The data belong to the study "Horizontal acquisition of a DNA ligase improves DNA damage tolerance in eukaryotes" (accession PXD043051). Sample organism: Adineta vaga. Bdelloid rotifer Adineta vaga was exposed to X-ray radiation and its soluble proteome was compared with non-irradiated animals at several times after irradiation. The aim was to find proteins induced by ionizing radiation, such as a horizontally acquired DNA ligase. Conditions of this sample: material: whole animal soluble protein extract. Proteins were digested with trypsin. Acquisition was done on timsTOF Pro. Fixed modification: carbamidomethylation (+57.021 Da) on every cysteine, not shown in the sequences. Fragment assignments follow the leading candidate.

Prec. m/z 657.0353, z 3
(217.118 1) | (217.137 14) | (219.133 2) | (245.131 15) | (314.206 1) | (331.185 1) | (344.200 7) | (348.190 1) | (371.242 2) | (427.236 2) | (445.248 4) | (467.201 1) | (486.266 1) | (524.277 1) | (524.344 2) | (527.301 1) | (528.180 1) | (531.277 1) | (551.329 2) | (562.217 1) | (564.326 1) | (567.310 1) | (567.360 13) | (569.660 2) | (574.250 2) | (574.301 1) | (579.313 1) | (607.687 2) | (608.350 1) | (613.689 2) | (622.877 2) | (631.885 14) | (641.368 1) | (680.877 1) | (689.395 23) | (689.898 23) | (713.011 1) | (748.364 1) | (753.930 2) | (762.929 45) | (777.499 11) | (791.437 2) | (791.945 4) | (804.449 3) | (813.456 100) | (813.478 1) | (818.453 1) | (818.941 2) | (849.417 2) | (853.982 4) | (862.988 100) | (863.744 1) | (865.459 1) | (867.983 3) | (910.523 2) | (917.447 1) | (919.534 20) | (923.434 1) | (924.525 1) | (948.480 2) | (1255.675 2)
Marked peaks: 371.242 -> y3 | 567.360 -> y5 | 777.499 -> y7 | 631.885 -> y11 2+ | 689.395 -> y12 2+ | 762.929 -> y13 2+ | 813.456 -> y14 2+ | 862.988 -> y15 2+ | 919.534 -> y16 2+ | 245.131 -> b2 | 344.200 -> b3 | 445.248 -> b4 | 622.877 -> y11-H2O 2+ | 680.877 -> y12-NH3 2+ | 753.930 -> y13-H2O 2+ | 804.449 -> y14-H2O 2+ | 853.982 -> y15-H2O 2+ | 910.523 -> y16-H2O 2+ | 427.236 -> b4-H2O | 574.301 -> b5-H2O | 217.137 -> a2 | 314.206 -> internal LVT | 348.190 -> internal VTF | 486.266 -> internal ESLR | 689.898 -> y12 2+ iso1
Peptide call: MLVTFDESLRPLPVPVR - 99%
Molecular formula: C90H149N23O24S; Monoisotopic mass: 1968.0867 Da; Error: -1.3 ppm; Matched intensity: 88%; Cleavages seen: 9 of 16